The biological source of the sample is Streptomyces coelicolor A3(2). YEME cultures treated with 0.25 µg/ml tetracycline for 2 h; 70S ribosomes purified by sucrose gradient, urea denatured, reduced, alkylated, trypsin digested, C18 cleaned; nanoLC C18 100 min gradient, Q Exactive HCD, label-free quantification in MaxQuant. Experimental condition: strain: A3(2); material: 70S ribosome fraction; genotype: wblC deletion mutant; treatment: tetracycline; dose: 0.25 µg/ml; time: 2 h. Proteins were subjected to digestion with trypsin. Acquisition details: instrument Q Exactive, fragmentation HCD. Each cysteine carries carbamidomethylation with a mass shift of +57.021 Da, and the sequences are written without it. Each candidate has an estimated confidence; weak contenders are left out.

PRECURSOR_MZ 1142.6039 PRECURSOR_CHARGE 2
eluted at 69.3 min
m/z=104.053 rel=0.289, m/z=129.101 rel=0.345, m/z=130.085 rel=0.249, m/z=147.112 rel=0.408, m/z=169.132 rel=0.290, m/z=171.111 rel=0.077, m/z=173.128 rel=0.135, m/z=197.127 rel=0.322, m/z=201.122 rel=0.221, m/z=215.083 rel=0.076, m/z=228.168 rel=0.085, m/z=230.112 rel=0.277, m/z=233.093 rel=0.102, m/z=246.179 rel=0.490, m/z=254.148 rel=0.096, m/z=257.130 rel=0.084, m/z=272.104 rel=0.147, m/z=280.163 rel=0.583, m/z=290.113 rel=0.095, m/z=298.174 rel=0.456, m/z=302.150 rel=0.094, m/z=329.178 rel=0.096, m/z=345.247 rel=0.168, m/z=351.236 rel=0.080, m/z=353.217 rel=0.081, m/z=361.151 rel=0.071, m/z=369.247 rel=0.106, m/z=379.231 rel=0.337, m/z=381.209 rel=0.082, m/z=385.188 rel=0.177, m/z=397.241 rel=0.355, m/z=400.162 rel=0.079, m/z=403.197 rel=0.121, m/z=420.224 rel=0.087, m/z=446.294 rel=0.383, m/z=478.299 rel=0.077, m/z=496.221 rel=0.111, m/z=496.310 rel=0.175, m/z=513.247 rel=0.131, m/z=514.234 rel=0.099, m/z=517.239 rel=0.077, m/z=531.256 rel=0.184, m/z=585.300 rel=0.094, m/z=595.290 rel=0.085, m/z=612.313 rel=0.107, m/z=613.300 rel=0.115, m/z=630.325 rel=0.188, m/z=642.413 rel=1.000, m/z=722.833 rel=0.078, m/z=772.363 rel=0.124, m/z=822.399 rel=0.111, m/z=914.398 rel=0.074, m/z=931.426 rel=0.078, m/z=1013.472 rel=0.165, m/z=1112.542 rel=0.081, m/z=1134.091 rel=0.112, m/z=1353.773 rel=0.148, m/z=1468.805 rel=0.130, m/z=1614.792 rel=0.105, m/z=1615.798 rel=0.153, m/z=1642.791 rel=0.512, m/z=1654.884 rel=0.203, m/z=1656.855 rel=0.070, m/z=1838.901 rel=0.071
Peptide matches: {"LGMTQVWDENNRVVPVTVVK": 0.99}
PTMs: none
Molecular formula: C101H166N28O30S
Monoisotopic mass: 2283.2045 Da
Matched intensity: 84%
Organism: Streptomyces coelicolor
Observed mass: 2283.193 Da
Stretches of unproven order: L1-G2, E9-R12, P15-V16
Assignments: 104.053 is imm. M; 129.101 is y1-H2O; 130.085 is y1-NH3; 147.112 is y1; 169.132 is int VP-CO; 171.111 is b2; 173.128 is int VT-CO; 197.127 is int VP; 201.122 is int VT; 215.083 is int MT-H2O; 228.168 is y2-H2O; 230.112 is int TQ; 233.093 is int MT; 246.179 is y2; 272.104 is int GMT-H2O; 280.163 is int PVT-H2O; 290.113 is int GMT; 298.174 is int PVT; 302.150 is b3; 329.178 is int TQV; 345.247 is y3; 361.151 is int MTQ; 385.188 is b4-H2O; 397.241 is int VPVT; 403.197 is b4; 446.294 is y4; 496.310 is int PVTVV; 513.247 is b5-H2O; 514.234 is b5-NH3; 531.256 is b5; 612.313 is b6-H2O; 613.300 is b6-NH3; 630.325 is b6; 642.413 is y6; 722.833 is b12++; 772.363 is b13++; 914.398 is b8-NH3; 931.426 is b8; 1134.091 is precursor-NH3++; 1353.773 is y12; 1468.805 is y13; 1614.792 is a14; 1615.798 is a14 isotope; 1642.791 is b14; 1654.884 is y14; 1838.901 is b16